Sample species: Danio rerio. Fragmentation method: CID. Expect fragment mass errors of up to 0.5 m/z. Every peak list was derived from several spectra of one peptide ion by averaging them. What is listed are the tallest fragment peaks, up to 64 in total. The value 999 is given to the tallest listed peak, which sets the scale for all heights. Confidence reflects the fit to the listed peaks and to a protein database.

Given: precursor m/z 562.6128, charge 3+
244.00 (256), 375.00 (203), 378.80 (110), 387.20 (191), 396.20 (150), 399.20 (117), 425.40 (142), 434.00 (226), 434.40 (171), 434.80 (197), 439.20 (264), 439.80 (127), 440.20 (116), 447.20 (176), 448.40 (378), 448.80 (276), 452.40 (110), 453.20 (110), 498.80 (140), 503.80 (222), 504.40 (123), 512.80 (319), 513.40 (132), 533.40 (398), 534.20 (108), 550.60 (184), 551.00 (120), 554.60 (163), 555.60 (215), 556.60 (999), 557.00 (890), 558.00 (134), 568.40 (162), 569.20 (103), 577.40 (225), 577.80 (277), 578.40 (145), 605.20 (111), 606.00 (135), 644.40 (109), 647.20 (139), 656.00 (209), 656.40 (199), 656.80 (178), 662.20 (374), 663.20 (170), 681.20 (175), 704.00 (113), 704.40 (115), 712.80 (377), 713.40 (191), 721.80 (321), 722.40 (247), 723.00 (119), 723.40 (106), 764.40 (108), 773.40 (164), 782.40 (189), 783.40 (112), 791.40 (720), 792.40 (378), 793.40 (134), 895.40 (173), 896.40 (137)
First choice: LMHLADTIEEGTMPK - 99%
PTMs: none
Chemical formula: C72H120N18O24S2
Calculated mass: 1684.8164 Da
Share of listed intensity explained: 41%
Bonds covered: 8 of 14
Order taken from the database: L1-D6, P14-K15
Peak labels: parent-H2O^3 at 556.60, y7 at 791.40, y5 at 533.40, y7 13C at 792.40, b8^2 at 448.40, y6 at 662.20, b13^2 or y13^2 at 721.80, b9^2 at 512.80, y2 at 244.00, b10^2 at 577.40, y3 at 375.00, b12^2 at 656.40, b7 at 782.40, b6 at 681.20, b8 at 895.40, y7^2 at 396.20, b11^2 at 606.00, b7 13C at 783.40